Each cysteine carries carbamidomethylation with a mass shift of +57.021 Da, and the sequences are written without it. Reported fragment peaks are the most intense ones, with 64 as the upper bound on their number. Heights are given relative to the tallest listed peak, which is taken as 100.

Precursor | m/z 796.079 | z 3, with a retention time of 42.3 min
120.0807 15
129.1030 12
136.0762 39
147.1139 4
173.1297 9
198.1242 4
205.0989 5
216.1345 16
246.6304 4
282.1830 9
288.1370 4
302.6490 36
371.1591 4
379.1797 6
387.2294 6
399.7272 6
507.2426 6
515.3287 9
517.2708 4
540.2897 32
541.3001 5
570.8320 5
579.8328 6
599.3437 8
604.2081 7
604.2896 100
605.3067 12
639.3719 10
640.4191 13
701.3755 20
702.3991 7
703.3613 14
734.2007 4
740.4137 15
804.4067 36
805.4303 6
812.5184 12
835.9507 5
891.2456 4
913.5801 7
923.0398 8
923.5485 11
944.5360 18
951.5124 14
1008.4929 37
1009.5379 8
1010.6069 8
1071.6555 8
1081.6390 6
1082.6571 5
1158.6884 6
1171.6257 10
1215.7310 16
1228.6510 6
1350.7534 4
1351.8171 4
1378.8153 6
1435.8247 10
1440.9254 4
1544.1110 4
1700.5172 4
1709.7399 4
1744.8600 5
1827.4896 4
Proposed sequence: LSVSKPTVTTGSGYGFTVPQGM[Oxidation]R
Confidence: 0.90
Other possibilities: nothing close
Chemical formula: C104H168N28O34S; Monoisotopic mass: 2385.1998 Da; Backbone bonds with an ion: 9 of 22; Taxon: Homo sapiens
Matched peaks: Imm-F (120.0807); Imm-Y (136.0762); a2 (173.1297); internal-SK-H2O (198.1242); internal-GF (205.0989); internal-SK (216.1345); b3-H2O (282.1830); y5 2+ (302.6490); y3 (379.1797); b4 (387.2294); y4 (507.2426); b5 (515.3287); y5-CH4SO (540.2897); b12-H2O 2+ (570.8320); b12 2+ (579.8328); b13-H2O 2+ (599.3437); y5 (604.2896); y6 (703.3613); y7-CH4SO (740.4137); y7 (804.4067); y9 (1008.4929)

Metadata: The sample derives from Homo sapiens. The proteins underwent trypsin digestion. Precursor fragmentation: HCD.